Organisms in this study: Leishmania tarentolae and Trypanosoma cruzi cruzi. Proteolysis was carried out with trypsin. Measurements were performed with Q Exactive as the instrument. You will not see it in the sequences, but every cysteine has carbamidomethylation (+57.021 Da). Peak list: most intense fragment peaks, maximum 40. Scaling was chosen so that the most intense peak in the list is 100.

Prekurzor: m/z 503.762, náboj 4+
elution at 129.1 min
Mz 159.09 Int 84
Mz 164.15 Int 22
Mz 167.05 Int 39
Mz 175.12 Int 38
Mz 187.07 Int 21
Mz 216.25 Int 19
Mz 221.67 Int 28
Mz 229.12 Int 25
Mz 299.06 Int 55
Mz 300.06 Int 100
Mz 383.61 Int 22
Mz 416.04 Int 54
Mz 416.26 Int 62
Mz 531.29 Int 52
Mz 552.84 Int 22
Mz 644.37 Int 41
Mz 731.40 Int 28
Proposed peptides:
1. RKPWFDHQWSLDLQR: highly likely
Molecular formula: C93H134N28O23
Explained intensity: 46%
Cleavages seen: 5 of 14
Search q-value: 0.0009
From protein: Uncharacterized protein (LtaPh_3205800, A0A640KQT1)
Neutral mass: 2011.019 Da
Annotated peaks: [(175.12, "y1"), (416.26, "y3"), (531.29, "y4"), (644.37, "y5"), (731.40, "y6"), (229.12, "internal LD"), (159.09, "imm(W)")]